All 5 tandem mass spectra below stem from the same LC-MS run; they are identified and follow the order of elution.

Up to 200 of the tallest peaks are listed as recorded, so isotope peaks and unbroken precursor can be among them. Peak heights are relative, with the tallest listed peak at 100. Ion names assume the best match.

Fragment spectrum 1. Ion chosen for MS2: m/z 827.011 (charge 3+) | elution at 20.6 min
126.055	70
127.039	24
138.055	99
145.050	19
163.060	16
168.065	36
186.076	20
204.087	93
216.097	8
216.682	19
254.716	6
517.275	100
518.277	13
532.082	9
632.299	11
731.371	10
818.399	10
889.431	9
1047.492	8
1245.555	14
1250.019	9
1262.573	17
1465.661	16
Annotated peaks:
y5+: 517.275
y6+: 632.299
y7+: 731.371
y8+: 818.399
y9+: 889.431
y11+: 1047.492
b2+: 216.097
oxonium HexNAc fragment: 138.055
oxonium HexNAc-2H2O: 168.065
oxonium HexNAc-H2O: 186.076
oxonium HexNAc: 204.087
Y0+: 1262.573
Y1+: 1465.661
y5+ iso1: 518.277
Sequences that fit: {"TN(HexNAc2Hex5)GTASVDPSTGR": 0.90}
Theoretical neutral mass: 2478.0127 Da
Backbone bonds with an ion: 6 of 12
Precursor neutral mass: 2478.011 Da

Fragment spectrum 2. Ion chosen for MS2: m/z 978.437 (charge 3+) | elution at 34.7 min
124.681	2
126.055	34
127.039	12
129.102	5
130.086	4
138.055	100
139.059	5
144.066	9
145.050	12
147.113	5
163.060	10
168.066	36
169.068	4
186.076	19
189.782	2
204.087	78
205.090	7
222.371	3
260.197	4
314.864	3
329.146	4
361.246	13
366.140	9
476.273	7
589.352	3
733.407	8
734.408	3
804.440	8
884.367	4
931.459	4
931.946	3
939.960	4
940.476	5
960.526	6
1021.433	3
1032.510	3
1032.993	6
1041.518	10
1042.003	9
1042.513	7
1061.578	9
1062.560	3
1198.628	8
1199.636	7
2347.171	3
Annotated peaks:
y1+: 147.113
y2+: 260.197
y3+: 361.246
y4+: 476.273
y5+: 589.352
y7+: 733.407
y8+: 804.440
y10+: 960.526
y11+: 1061.578
y12+: 1198.628
b3+: 329.146
y1-H2O+: 129.102
y1-NH3+: 130.086
oxonium HexNAc fragment: 138.055
oxonium HexNAc fragment: 144.066
oxonium HexNAc-2H2O: 168.066
oxonium HexNAc-H2O: 186.076
oxonium HexNAc: 204.087
oxonium HexHexNAc: 366.140
Y0++: 939.960
Y1++: 1041.518
oxonium HexNAc fragment iso1: 139.059
oxonium HexNAc-2H2O iso1: 169.068
oxonium HexNAc iso1: 205.090
y7+ iso1: 734.408
y12+ iso1: 1199.636
Sequences that fit: {"DN(HexNAc2Hex4)VTNHHTGVAGSLDTIK": 0.90}
Theoretical neutral mass: 2932.2932 Da
Backbone bonds with an ion: 11 of 17
Precursor neutral mass: 2932.289 Da

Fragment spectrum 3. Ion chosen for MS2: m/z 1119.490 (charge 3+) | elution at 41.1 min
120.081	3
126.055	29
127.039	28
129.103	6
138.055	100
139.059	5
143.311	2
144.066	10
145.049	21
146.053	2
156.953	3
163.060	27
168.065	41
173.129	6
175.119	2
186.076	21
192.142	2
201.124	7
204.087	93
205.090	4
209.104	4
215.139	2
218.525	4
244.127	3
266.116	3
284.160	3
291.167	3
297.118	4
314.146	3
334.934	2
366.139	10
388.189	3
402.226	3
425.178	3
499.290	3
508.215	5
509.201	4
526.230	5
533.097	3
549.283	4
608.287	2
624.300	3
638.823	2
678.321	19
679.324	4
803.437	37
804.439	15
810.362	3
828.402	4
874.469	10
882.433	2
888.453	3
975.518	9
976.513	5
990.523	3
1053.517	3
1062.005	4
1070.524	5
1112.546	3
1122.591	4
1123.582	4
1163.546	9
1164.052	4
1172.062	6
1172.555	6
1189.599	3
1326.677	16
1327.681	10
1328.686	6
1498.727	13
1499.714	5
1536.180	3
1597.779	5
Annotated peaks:
y3+: 291.167
y8+: 803.437
y8++: 402.226
y9+: 874.469
y10+: 975.518
y11+: 1122.591
y13+: 1326.677
y15+: 1498.727
y16+: 1597.779
b3+: 314.146
y1-H2O+: 129.103
b3-NH3+: 297.118
b4-NH3+: 425.178
b5-NH3+: 526.230
b6-H2O+: 624.300
oxonium HexNAc fragment: 138.055
oxonium HexNAc fragment: 144.066
oxonium HexNAc-2H2O: 168.065
oxonium HexNAc-H2O: 186.076
oxonium HexNAc: 204.087
oxonium HexHexNAc: 366.139
Y0++: 1070.524
Y1++: 1172.062
TV-CO internal: 173.129
TV internal: 201.124
imm F: 120.081
oxonium HexNAc fragment iso1: 139.059
oxonium HexNAc iso1: 205.090
y8+ iso1: 804.439
y10+ iso1: 976.513
Y1++ iso1: 1172.555
y13+ iso1: 1327.681
y13+ iso2: 1328.686
Sequences that fit: {"QAN(HexNAc2Hex5)QTVGDGFFTAPGRTTSGK": 0.90}
Theoretical neutral mass: 3355.4574 Da
Backbone bonds with an ion: 9 of 20
Precursor neutral mass: 3355.448 Da

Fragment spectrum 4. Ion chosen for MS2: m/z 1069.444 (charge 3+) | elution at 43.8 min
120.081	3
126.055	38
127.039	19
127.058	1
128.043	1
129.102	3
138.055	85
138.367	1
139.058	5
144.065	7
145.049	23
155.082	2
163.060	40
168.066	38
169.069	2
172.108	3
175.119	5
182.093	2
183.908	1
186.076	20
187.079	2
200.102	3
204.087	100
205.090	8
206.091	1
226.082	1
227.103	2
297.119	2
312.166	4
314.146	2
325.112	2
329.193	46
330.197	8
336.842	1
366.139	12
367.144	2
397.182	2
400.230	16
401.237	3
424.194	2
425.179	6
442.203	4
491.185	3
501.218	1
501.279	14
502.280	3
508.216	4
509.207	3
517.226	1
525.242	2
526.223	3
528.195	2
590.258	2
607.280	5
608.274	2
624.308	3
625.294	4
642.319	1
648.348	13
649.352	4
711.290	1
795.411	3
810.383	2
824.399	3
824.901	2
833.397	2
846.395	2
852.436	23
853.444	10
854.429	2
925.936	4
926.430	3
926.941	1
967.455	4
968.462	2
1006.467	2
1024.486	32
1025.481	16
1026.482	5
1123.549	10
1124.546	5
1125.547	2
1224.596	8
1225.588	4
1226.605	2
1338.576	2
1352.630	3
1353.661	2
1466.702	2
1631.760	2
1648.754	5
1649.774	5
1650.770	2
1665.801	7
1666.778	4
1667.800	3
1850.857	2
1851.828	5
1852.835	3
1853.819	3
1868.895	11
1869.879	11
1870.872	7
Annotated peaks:
y1+: 175.119
y3+: 329.193
y4+: 400.230
y5+: 501.279
y6+: 648.348
y7+: 795.411
y8+: 852.436
y9+: 967.455
y10+: 1024.486
y11+: 1123.549
y12+: 1224.596
y14+: 1466.702
b2+: 200.102
b3+: 314.146
b4+: 442.203
b6+: 642.319
y3-NH3+: 312.166
y10-H2O+: 1006.467
b2-H2O+: 182.093
b3-NH3+: 297.119
b4-H2O+: 424.194
b4-NH3+: 425.179
b5-H2O+: 525.242
b5-NH3+: 526.223
b6-H2O+: 624.308
b6-NH3+: 625.294
a2+: 172.108
oxonium HexNAc fragment: 138.055
oxonium HexNAc fragment: 144.065
oxonium HexNAc-2H2O: 168.066
oxonium HexNAc-H2O: 186.076
oxonium HexNAc: 204.087
oxonium HexHexNAc: 366.139
oxonium Hex2HexNAc: 528.195
Y0++: 833.397
Y0+: 1665.801
Y1+: 1868.895
PG internal: 155.082
imm F: 120.081
oxonium HexNAc fragment iso1: 139.058
oxonium HexNAc-2H2O iso1: 169.069
oxonium HexNAc-H2O iso1: 187.079
oxonium HexNAc iso1: 205.090
y3+ iso1: 330.197
oxonium HexHexNAc iso1: 367.144
y4+ iso1: 401.237
y5+ iso1: 502.280
y6+ iso1: 649.352
y8+ iso1: 853.444
y9+ iso1: 968.462
y10+ iso1: 1025.481
y10+ iso2: 1026.482
y11+ iso1: 1124.546
y11+ iso2: 1125.547
Sequences that fit: {"QAN(HexNAc2Hex7)QTVGDGFFTAPGR": 0.90}
Theoretical neutral mass: 3205.3192 Da
Backbone bonds with an ion: 13 of 15
Precursor neutral mass: 3205.310 Da

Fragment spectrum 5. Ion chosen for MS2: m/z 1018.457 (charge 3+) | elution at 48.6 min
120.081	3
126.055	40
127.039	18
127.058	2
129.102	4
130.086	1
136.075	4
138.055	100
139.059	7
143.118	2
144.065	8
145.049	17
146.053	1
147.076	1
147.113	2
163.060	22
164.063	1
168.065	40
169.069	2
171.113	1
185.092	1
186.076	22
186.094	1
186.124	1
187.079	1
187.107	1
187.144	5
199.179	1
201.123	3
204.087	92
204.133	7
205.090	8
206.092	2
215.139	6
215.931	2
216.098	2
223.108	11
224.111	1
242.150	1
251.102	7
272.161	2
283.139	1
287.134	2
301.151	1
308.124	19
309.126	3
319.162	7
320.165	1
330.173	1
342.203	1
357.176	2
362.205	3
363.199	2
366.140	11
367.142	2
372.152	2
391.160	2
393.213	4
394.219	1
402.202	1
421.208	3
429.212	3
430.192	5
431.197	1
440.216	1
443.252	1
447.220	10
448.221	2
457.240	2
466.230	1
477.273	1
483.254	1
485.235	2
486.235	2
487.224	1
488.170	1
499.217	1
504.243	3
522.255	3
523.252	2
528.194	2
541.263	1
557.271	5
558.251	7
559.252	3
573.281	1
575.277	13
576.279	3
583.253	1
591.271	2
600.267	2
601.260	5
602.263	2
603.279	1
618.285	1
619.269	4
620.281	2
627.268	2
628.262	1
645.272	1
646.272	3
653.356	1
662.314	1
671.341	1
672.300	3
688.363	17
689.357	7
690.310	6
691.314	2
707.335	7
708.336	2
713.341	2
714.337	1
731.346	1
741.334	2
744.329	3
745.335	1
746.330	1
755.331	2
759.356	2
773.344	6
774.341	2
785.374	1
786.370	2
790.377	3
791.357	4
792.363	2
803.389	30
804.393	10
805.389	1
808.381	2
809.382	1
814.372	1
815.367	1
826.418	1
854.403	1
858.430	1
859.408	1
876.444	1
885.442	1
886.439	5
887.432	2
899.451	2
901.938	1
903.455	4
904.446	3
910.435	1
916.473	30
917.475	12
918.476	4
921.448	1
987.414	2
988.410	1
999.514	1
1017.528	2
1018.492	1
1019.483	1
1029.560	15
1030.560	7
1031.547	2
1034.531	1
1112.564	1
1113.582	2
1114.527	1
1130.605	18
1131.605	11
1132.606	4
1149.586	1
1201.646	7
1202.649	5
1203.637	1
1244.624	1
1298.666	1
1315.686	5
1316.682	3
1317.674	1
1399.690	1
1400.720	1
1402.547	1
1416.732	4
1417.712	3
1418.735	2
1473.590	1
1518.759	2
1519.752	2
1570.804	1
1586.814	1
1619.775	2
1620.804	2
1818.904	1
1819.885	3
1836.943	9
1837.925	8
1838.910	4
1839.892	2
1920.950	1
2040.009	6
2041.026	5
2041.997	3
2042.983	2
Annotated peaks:
y1+: 147.113
y2+: 204.133
y3+: 319.162
y4+: 447.220
y5+: 575.277
y6+: 688.363
y7+: 803.389
y8+: 916.473
y9+: 1029.560
y10+: 1130.605
y11+: 1201.646
y12+: 1315.686
y13+: 1416.732
b2+: 251.102
b3+: 308.124
b4+: 421.208
b5+: 522.255
b7+: 707.335
b8+: 808.381
y1-H2O+: 129.102
y1-NH3+: 130.086
y2-H2O+: 186.124
y3-H2O+: 301.151
y4-H2O+: 429.212
y4-NH3+: 430.192
y5-H2O+: 557.271
y5-NH3+: 558.251
y8-NH3+: 899.451
y10-NH3+: 1113.582
b5-H2O+: 504.243
b6-NH3+: 619.269
b7-NH3+: 690.310
b8-H2O+: 790.377
b8-NH3+: 791.357
b9-H2O+: 903.455
b9-NH3+: 904.446
a2+: 223.108
a4+: 393.213
oxonium HexNAc fragment: 138.055
oxonium HexNAc fragment: 144.065
oxonium HexNAc-2H2O: 168.065
oxonium HexNAc-H2O: 186.076
oxonium HexNAc: 204.087
oxonium HexHexNAc: 366.140
oxonium Hex2HexNAc: 528.194
Y0+: 1836.943
Y1+: 2040.009
GL-CO internal: 143.118
GL internal: 171.113
LT-CO internal: 187.144
LT internal: 215.139
TN internal: 216.098
IQ internal: 242.150
GLT internal: 272.161
TNA internal: 287.134
IID internal: 342.203
DIQ internal: 357.176
QQD internal: 372.152
TIID internal: 443.252
DIQQ internal: 485.235
imm Y: 136.075
oxonium HexNAc fragment iso1: 139.059
oxonium HexNAc-2H2O iso1: 169.069
oxonium HexNAc-H2O iso1: 187.079
oxonium HexNAc iso1: 205.090
oxonium HexNAc iso2: 206.092
a2+ iso1: 224.111
b3+ iso1: 309.126
y3+ iso1: 320.165
oxonium HexHexNAc iso1: 367.142
a4+ iso1: 394.219
y4-NH3+ iso1: 431.197
y4+ iso1: 448.221
y5-NH3+ iso1: 559.252
y5+ iso1: 576.279
b7-NH3+ iso1: 691.314
b7+ iso1: 708.336
b8-NH3+ iso1: 792.363
y7+ iso1: 804.393
y7+ iso2: 805.389
b8+ iso1: 809.382
y8+ iso1: 917.475
y8+ iso2: 918.476
y9+ iso1: 1030.560
y10+ iso1: 1131.605
y10+ iso2: 1132.606
y11+ iso1: 1202.649
y12+ iso1: 1316.682
Y1+ iso1: 2041.026
Sequences that fit: {"SYGLTN(HexNAc2Hex5)ATIIDIQQDGK": 0.90}
Theoretical neutral mass: 3052.3494 Da
Backbone bonds with an ion: 15 of 16
Precursor neutral mass: 3052.349 Da

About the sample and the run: Recorded for this sample: material: conidial surface peptides (trypsin shaving); medium: potato dextrose agar. The digestion used trypsin. The instrument in this experiment was Q Exactive HF.